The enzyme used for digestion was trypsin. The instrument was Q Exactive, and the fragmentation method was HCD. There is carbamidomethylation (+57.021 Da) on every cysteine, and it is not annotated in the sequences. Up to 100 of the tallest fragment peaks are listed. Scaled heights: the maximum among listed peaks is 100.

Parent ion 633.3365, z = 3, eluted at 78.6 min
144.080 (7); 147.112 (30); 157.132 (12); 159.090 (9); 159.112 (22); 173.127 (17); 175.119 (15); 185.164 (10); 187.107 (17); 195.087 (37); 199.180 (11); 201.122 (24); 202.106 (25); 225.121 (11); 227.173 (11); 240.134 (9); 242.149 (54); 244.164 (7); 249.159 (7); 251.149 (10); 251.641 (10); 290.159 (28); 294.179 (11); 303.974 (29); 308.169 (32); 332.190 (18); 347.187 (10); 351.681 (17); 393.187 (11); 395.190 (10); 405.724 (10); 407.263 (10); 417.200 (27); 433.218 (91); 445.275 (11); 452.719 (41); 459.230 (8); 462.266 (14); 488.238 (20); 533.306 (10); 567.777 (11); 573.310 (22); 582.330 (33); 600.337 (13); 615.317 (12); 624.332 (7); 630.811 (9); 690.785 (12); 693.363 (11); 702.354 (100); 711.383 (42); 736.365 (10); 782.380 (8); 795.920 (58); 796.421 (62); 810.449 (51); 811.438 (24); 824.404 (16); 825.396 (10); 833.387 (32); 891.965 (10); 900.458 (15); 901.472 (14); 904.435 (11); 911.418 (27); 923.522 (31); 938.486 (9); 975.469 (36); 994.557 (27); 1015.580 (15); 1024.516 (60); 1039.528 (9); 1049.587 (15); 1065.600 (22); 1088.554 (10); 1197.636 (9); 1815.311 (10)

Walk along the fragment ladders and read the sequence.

The precursor ion (m/z 633.3365, charge 3+) has a neutral mass of 1896.988 Da.

y series, C-terminal residue first, counted from water plus a proton (19.018):
y1 147.112: +128.094 = K
y3 332.190: +185.078 = a gap that may be A + N, or G + Q (this step gives no order)
y4 445.275: +113.085 = L/I
y5 582.330: +137.055 = H
y6 711.383: +129.053 = E
y7 810.449: +99.066 = V
y8 923.522: +113.073 = L/I
y9 994.557: +71.035 = A
y10 1065.600: +71.043 = A
Gap from the last y ion to MH+: 832.39 = a gap of unknown composition

b ions read from the N-terminal end; the starting point is a proton (1.007):
b2 195.087: +194.080 = a gap that may be G + H (this step gives no order)
b3 308.169: +113.082 = L/I
b ion 573.310: +265.141 = a gap that may be H + K (this step gives no order)
b ion 702.354: +129.044 = E
b ion 833.387: +131.033 = M
b ion 904.435: +71.048 = A
b ion 975.469: +71.034 = A
b ion 1088.554: +113.085 = L/I

So far the sequence reads <194.080>L<265.141>EMAALVEHL<185.078>K, with masses in place of the unread parts. I and L are not distinguished.

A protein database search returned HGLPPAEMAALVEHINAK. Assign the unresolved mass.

The gap of 194.080 is HG, calculated 194.080.
The gap of 265.141 is PPA, calculated 265.143.
The gap of 185.078 is NA, calculated 185.080.
Whole peptide: calculated 1896.988 Da, measured 1896.988.

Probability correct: 0.99
Matched peaks: y1 (147.112), y3 (332.190), y4 (445.275), y5 (582.330), y6 (711.383), y7 (810.449), y7^2 (405.724), y8 (923.522), y8^2 (462.266), y9 (994.557), y10 (1065.600), y10^2 (533.306), y15^2 (795.920), b2 (195.087), b3 (308.169), b5^2 (251.641), b6 (573.310), b7 (702.354), b7^2 (351.681), b8 (833.387), b8^2 (417.200), b9 (904.435), b9^2 (452.719), b10 (975.469), b10^2 (488.238), b11 (1088.554), y2-17 (201.122), y6-18 (693.363), y6-18^2 (347.187), b3-18 (290.159), internal-HI (251.149), internal-PPAE (395.190), y15^2 13C (796.421)